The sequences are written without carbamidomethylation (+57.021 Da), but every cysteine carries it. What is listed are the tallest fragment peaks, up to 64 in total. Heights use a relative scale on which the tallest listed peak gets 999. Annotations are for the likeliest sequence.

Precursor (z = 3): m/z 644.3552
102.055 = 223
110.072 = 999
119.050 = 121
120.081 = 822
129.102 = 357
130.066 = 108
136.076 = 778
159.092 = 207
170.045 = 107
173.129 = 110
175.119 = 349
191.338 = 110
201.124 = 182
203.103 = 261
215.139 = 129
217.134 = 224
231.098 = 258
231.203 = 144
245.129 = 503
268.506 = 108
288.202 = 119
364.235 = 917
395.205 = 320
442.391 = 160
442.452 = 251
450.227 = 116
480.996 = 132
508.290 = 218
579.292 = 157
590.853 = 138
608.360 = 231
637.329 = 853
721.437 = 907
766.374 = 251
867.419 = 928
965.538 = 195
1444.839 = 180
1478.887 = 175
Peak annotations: 175.119 = y1 +R, 395.205 = y3 +YG, 508.290 = y4 +I, 637.329 = y5 +E, 766.374 = y6 +E, 867.419 = y7 +T, 364.235 = b3 +LLH, 608.360 = b5 +PF, 721.437 = b6 +L, 173.129 = int VT-CO, 201.124 = int VT, 203.103 = int TE-CO, 217.134 = int PF-CO, 231.098 = int TE, 245.129 = int PF, 102.055 = imm. E, 110.072 = imm. H, 120.081 = imm. F, 136.076 = imm. Y
Leading candidate: LLHPFLPFVTEEIYGR (near certain)
Chemical formula: C94H139N21O23 | Theoretical neutral mass: 1930.0353 Da | Intensity explained: 76% | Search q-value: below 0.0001 | Observed mass: 1930.044 Da

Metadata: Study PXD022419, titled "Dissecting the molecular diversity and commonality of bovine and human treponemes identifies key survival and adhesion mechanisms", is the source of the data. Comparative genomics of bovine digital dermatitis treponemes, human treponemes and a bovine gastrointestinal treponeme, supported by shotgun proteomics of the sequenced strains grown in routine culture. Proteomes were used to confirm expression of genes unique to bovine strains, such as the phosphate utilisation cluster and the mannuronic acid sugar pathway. Sample details: material: cell pellet. Digestion protease: trypsin. Measurements were performed with Q Exactive as the instrument.